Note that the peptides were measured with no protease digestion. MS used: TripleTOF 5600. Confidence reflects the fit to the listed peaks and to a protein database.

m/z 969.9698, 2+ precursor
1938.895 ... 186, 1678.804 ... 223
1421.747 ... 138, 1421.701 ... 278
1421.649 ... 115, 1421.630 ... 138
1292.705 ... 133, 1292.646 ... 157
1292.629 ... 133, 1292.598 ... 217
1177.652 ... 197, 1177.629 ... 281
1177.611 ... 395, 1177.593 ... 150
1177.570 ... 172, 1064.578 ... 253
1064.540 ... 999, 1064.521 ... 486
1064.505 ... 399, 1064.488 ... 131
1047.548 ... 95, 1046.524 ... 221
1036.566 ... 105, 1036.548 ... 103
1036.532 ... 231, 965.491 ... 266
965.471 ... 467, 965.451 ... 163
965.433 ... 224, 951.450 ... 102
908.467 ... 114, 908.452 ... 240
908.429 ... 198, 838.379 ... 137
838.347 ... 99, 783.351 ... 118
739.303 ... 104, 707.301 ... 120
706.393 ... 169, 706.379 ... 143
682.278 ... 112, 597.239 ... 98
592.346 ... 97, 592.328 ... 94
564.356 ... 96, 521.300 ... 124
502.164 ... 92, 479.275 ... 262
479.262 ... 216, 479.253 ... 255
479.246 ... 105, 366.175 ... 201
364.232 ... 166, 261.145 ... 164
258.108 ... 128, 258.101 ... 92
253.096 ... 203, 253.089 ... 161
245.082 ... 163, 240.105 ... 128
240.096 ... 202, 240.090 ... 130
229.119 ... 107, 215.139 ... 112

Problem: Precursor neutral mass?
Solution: It comes to 1937.925 Da, via (m/z − 1.00728) × 2.

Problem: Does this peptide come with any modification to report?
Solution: No, nothing to report.

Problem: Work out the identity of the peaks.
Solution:
m/z 261.145: y2
m/z 364.232: b3
m/z 366.175: internal LHD
m/z 479.262: b4
m/z 564.356: a5
m/z 592.346: b5
m/z 706.393: b6
m/z 908.452: b8
m/z 965.471: b9
m/z 1036.548: a10
m/z 1046.524: b10-H2O
m/z 1064.540: b10
m/z 1177.629: b11
m/z 1292.646: b12
m/z 1421.701: b13
m/z 1678.804: b15

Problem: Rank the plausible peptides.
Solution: {"ILHDINSDGVLDEQELE": "99%"}

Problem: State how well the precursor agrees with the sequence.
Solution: Referenced to the computed m/z of 969.9682, the error is +1.7 ppm.